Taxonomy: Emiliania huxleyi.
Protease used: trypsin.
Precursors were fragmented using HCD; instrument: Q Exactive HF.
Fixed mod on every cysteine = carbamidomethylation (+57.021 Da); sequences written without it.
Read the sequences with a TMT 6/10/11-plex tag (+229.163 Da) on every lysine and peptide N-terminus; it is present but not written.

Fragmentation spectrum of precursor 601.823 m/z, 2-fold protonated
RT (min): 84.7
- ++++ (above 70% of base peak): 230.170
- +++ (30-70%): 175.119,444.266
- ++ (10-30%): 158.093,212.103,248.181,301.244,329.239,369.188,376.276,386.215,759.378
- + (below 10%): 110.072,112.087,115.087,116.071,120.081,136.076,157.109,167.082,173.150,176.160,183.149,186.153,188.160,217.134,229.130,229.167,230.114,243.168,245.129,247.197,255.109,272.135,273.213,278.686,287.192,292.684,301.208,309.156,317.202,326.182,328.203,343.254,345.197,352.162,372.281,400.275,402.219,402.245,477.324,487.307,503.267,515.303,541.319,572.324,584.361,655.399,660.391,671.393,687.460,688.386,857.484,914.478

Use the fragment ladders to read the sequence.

The neutral mass calculated from the precursor m/z 601.823 and charge 2+ is 1201.631 Da.

y fragments, read from the C-terminus, starting with one water and one proton (19.018):
y1 175.119: +156.101 = R
y3 386.215: +211.096 = a gap (could be N + P, in either order)
y 759.378: +373.163 = an unassigned stretch
Difference between MH+ and the last y ion: 443.26 = a gap (could be D + V, after taking off the terminal +229.16, in either order)

b series, reading in from the N-terminus, initial value a proton (1.007):
b1 329.239: +328.232 = V with the terminal +229.16
b2 444.266: +115.027 = D
b3 541.319: +97.053 = P
b4 688.386: +147.067 = F
b6 914.478: +226.092 = a gap (could be E + P, in either order)
Spacing between the final b ion and MH+ minus water: 270.15 = a gap (could be N + R, in either order)

The complement of y 386.215 lies 129.05 from b 688.386: E
The complement of y 386.215 lies 97.05 from b 914.478: P
The complement of y 175.119 lies 114.05 from b 914.478: N

With a calculated mass of 1201.629 Da, VDPFEPNR is the matched peptide.

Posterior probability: 0.99
Explained peaks: 112.087 is imm R-NH3, 120.081 is imm F, 157.109 is y(1)-H2O, 158.093 is y(1)-NH3, 175.119 is y(1), 212.103 is int PN, 217.134 is int PF-CO, 230.170 is tag ion, 245.129 is int PF, 272.135 is y(2)-NH3, 301.244 is a(1), 329.239 is b(1), 369.188 is y(3)-NH3, 386.215 is y(3), 444.266 is b(2), 541.319 is b(3), 660.391 is a(4), 688.386 is b(4), 759.378 is y(6), 914.478 is b(6)
Looks chimeric with: DGLGVENLR, charge 2, m/z 601.34; its peaks: 402.219 is b(2), 402.245 is y(3), 515.303 is b(3), 572.324 is b(4), 671.393 is b(5), 857.484 is y(8)